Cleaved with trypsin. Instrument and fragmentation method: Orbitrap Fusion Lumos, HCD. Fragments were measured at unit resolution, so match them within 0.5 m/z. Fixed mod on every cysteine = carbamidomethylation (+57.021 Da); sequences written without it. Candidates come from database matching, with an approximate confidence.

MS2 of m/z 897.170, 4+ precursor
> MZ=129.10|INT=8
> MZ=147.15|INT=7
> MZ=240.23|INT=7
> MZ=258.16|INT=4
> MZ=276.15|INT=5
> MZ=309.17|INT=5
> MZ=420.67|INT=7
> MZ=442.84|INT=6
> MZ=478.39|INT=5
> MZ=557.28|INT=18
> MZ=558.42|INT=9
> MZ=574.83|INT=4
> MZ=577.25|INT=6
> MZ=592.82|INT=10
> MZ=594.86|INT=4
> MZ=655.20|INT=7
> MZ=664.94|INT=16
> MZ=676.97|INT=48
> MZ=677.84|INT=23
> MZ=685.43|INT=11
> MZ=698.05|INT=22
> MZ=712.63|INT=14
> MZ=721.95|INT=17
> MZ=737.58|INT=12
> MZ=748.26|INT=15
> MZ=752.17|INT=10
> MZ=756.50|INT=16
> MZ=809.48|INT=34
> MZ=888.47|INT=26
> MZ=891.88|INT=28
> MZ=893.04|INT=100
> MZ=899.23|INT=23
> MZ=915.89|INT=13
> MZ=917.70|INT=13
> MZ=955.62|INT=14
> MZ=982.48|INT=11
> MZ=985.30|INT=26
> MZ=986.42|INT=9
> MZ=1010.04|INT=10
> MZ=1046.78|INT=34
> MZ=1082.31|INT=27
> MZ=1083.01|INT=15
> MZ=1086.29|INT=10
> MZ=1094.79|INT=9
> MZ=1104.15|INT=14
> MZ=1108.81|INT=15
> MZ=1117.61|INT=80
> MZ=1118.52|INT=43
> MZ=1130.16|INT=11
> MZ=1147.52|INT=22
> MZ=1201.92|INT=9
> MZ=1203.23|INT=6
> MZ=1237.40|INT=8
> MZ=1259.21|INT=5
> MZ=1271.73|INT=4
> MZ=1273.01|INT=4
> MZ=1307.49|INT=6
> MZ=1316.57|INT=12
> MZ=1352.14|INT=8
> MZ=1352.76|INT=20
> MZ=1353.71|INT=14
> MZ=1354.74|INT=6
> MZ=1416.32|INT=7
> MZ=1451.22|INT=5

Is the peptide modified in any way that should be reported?
None.

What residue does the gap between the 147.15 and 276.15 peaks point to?
Measured gap 129.00 versus residue mass 129.04: a match to glutamate (E).

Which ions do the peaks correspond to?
[(147.15, "y1"), (276.15, "y2"), (557.28, "y5"), (685.43, "y6"), (756.50, "y7"), (442.84, "y8²⁺"), (955.62, "y9"), (478.39, "y9²⁺"), (592.82, "y12²⁺"), (1352.76, "y14"), (676.97, "y14²⁺"), (712.63, "y15²⁺"), (748.26, "y16²⁺"), (985.30, "y20²⁺"), (1086.29, "y22²⁺"), (664.94, "b13²⁺"), (809.48, "b16²⁺"), (917.70, "b18²⁺"), (655.20, "b19³⁺"), (1046.78, "b20²⁺"), (698.05, "b20³⁺"), (1082.31, "b21²⁺"), (721.95, "b21³⁺"), (1117.61, "b22²⁺"), (1201.92, "b24²⁺"), (1237.40, "b25²⁺"), (1451.22, "b30²⁺"), (1147.52, "b35³⁺"), (129.10, "y1-H2O"), (258.16, "y2-H2O"), (1271.73, "b26-H2O²⁺"), (752.17, "b15²⁺ or b7"), (893.04, "prec-H2O⁴⁺"), (1353.71, "y14 M+1")]

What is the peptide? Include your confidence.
{"TDRGKGHSGSSEESSDSEEEAAPAASAAQAKPALEK": "99%"}